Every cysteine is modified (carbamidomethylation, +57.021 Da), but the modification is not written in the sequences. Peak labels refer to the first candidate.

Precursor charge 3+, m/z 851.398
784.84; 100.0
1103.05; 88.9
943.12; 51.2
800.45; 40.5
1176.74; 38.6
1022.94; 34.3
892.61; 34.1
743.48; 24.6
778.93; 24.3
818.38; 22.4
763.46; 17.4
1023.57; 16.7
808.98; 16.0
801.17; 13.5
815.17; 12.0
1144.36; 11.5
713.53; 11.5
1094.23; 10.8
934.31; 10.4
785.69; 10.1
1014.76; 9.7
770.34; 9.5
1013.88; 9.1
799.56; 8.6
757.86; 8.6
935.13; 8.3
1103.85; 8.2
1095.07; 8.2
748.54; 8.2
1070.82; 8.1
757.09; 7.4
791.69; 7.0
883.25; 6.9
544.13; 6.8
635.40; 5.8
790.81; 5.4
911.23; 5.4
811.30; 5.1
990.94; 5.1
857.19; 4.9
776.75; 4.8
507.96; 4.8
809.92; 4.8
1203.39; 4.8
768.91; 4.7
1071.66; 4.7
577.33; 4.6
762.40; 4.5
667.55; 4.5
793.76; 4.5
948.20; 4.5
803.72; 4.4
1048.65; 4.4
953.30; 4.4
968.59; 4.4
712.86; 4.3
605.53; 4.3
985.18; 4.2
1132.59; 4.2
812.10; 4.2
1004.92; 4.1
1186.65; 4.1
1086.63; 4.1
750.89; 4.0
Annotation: 770.34 [y7]; 1132.59 [y10]; 635.40 [y11++]; 743.48 [y13++]; 800.45 [y14++]; 857.19 [y15++]; 892.61 [y16++]; 943.12 [y17++]; 1022.94 [y18++]; 1103.05 [y19++]; 1176.74 [y20++]; 953.30 [b8]; 1004.92 [b17++]; 968.59 [y9-NH3]; 1094.23 [y19-H2O++]
Peptide call: AEM(ox)CCTALNSEHM(ox)NTLLGNILK 0.99
Matched intensity: 43%
Bond coverage: 12 of 21
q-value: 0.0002
Protein match: Ryanodine receptor 2 (Ryr2, E9Q401)
Protein positions: 3260-3281
Protein's organism: Mus musculus
Observed mass: 2551.172 Da
Order taken from the database: A1-E2, S10-E11, M13-T15, G18-K22

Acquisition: The sample was prepared from Mus musculus. Sample details: material: heart ventricle lysate. Digestion of the proteins employed trypsin. The mass spectrometer used was LTQ Orbitrap Discovery, with CID as the fragmentation method. Fragment tolerance: 0.5 m/z.